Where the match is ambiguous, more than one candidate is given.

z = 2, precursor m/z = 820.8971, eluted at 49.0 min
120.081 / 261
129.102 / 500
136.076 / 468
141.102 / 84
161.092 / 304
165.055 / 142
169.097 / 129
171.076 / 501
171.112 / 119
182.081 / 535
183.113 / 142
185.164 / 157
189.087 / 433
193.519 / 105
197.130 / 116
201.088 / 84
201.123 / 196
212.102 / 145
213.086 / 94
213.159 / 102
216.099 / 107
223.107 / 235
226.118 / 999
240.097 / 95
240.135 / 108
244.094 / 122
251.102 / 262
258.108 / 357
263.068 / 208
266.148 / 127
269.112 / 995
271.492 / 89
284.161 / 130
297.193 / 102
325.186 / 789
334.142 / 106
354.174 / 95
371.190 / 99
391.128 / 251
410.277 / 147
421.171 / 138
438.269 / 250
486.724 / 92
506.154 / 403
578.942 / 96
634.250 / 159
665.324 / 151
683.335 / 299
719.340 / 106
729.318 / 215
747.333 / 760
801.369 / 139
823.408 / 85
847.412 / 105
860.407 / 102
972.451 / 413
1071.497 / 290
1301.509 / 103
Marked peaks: imm. Y = 136.076; y1 = 182.081; y2-H2O = 251.102; b2 = 263.068; y2 = 269.112; int. PQV = 325.186; b3 = 391.128; int. LPQV = 438.269; b8++ = 486.724; b4 = 506.154; b5 = 634.250; b6-CH4SO = 683.335; a6 = 719.340; b6-H2O = 729.318; b6 = 747.333; b8 = 972.451; b9 = 1071.497
Possible identities: {"M(ox)DQDKLPQVISTSY": 0.99}
PTMs: oxidation on M1
Chemical formula: C70H113N17O26S
Calculated monoisotopic mass: 1639.7763 Da
Protein match: Tripeptidyl-peptidase sed2 (sed2, Q70J59)
Residues: 343-356
Stretches of unproven order: M1-D2, P7-Q8, I10-T12

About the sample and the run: The sample: material: conidial surface peptides (trypsin shaving); medium: potato dextrose agar. The digestion used trypsin. Mass spectrometer: Q Exactive HF.